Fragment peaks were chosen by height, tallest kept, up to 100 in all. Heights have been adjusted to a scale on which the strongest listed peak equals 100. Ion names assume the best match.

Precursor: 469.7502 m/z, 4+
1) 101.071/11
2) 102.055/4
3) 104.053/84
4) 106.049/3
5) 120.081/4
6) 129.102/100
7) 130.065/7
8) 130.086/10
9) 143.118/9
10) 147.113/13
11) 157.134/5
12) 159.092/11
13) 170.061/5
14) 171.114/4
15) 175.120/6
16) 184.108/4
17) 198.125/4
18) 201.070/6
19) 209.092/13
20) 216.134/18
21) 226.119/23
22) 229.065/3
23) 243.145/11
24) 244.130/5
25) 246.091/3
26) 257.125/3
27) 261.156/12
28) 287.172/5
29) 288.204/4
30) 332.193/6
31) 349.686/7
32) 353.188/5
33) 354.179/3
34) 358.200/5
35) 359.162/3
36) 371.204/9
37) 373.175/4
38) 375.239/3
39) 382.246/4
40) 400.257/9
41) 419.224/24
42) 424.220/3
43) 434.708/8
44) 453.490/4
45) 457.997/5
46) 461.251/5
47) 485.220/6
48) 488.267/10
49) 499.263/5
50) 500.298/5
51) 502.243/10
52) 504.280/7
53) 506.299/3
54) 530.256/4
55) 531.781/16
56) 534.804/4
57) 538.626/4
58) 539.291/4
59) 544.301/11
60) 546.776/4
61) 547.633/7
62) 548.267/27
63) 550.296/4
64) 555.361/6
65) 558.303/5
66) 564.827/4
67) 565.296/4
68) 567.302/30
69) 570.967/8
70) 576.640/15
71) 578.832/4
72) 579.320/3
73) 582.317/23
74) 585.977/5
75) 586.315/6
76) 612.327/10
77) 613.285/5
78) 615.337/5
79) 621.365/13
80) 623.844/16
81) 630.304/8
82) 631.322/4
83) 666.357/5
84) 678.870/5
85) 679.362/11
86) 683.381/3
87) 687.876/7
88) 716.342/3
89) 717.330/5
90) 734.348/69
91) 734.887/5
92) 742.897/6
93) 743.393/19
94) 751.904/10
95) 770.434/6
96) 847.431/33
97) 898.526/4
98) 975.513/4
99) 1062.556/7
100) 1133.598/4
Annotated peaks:
  101.07 Imm-Q
  102.06 Imm-E
  104.05 Imm-M
  129.10 y1-H2O
  130.09 y1-NH3
  147.11 y1
  159.09 Imm-W
  198.13 int SK-H2O
  216.13 int SK
  229.07 b2-NH3
  243.15 y2-H2O
  244.13 y2-NH3
  246.09 b2
  257.13 int QQ
  261.16 y2
  287.17 int ASK
  332.19 y3
  359.16 y6-NH3 2+
  371.20 int NKQ
  400.26 int LASK
  419.22 y4
  424.22 y7 2+
  485.22 b4-NH3
  488.27 y8 2+
  499.26 int NKQQ
  502.24 b4
  530.26 y5-H2O
  531.78 y9 2+
  544.30 y14 3+
  548.27 y5
  558.30 y10-H2O 2+
  567.30 y10 2+
  582.32 y15 3+
  615.34 y11-NH3 2+
  623.84 y11 2+
  630.30 b5
  678.87 y12-H2O 2+
  679.36 y12-NH3 2+
  687.88 y12 2+
  716.34 y6-H2O
  734.35 y6
  742.90 y13-H2O 2+
  743.39 b6
  751.90 y13 2+
  847.43 y7
  1062.56 y9
  1133.60 y10
First choice: MNKQQLASKIWESANK
Chance of being right: 99%
Lower-ranked matches: n/a
Calculated mass: 1874.9673 Da
Mass error: +2.4 ppm
Share of listed intensity explained: 70%
Backbone bonds with an ion: 15 of 15
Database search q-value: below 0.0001
From protein: site-specific DNA-methyltransferase (adenine-specific) (Amuc_1915, B2UNL2)
Organism: Akkermansia muciniphila

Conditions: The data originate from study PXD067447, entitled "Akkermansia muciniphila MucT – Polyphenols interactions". Derived from Akkermansia muciniphila ATCC BAA-835. Conditions of this sample: strain: MucT (ATCC BAA-835); material: cells; medium: basal medium; treatment: vehicle control; time: 21 h. Enzyme used for proteolysis: trypsin. Run on Orbitrap Exploris 480, fragmented with HCD.